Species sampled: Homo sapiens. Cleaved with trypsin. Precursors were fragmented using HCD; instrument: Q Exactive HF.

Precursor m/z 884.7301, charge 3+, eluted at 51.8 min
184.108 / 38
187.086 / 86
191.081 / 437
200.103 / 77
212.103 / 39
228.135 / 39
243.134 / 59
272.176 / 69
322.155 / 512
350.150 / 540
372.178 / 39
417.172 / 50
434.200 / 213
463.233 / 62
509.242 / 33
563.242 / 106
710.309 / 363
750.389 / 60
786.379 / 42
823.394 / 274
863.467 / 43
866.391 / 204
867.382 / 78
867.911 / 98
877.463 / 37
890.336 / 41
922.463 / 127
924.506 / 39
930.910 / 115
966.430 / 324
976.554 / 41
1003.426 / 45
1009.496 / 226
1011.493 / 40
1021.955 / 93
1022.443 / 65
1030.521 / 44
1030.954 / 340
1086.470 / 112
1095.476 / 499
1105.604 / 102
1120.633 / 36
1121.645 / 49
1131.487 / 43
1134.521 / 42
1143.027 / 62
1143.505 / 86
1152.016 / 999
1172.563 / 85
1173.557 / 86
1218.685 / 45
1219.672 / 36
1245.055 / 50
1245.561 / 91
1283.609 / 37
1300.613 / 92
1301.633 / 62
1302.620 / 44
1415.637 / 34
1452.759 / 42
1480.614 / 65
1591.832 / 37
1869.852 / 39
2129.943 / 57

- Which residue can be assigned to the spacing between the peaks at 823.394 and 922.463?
  The distance between the peaks is 99.069, which fits the residue mass of valine (V), 99.068.

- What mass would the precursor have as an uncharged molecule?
  Evaluating 3 × (m/z − 1.00728) gives 2651.168 Da.

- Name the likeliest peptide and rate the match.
  YWLEEAEC(cam)RDQYSVIFESGDR
Confidence in the match: confident

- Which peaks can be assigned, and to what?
  243.13 [LE internal], 322.16 [a2], 350.15 [b2], 372.18 [LEE internal], 417.17 [y4-NH3], 434.20 [y4], 463.23 [b3], 563.24 [y5], 710.31 [y6], 786.38 [y13++], 823.39 [y7], 866.39 [y14++], 922.46 [y8], 930.91 [y15++], 966.43 [y16++], 1009.50 [y9], 1021.96 [y17-H2O++], 1022.44 [y17-NH3++], 1030.95 [y17++], 1086.47 [y18-H2O++], 1095.48 [y18++], 1143.51 [y19-NH3++], 1152.02 [y19++], 1172.56 [y10], 1173.56 [y10 isotope], 1245.06 [y20++], 1245.56 [y20++ isotope], 1300.61 [y11], 1415.64 [y12], 1480.61 [b11]

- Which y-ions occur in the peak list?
  y4, y5, y6, y7, y8, y9, y10, y11, y12, y13, y14, y15, y16, y17, y18, y19 and y20.

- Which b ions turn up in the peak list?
  b2, b3 and b11.

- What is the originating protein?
  Eukaryotic translation initiation factor 3 subunit B (EIF3B, P55884), residues 295 to 315.

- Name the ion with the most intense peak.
  The peak at m/z 1152.016 is y19++: the last 19 residues (LEEAECRDQYSVIFESGDR), charge 2+.